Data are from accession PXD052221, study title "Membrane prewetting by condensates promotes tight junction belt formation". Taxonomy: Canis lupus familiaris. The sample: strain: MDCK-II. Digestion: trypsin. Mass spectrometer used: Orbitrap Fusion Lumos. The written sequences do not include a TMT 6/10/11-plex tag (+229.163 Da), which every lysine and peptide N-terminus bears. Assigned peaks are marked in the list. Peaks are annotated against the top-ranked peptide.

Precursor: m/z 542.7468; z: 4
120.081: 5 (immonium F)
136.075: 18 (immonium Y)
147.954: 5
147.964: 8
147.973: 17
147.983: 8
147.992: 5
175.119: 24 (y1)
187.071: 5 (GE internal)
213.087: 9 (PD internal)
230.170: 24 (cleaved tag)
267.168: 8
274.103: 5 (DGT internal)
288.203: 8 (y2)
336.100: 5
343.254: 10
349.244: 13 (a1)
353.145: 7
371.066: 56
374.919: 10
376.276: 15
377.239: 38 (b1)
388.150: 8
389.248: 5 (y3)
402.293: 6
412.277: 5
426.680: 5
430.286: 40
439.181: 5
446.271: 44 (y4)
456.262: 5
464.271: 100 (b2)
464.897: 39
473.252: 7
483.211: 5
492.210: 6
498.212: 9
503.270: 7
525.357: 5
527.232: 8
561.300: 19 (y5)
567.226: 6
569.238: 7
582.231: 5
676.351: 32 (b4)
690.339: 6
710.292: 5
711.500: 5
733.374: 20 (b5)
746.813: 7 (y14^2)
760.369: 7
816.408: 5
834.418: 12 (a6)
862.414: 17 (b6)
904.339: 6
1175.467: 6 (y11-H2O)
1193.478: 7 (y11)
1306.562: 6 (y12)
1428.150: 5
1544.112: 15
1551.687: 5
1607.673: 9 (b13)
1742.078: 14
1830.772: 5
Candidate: FSPDGELYASGSEDGTLR with a calcium ion in place of two protons (+37.947 Da) (unlocalised)
Reliability: 90%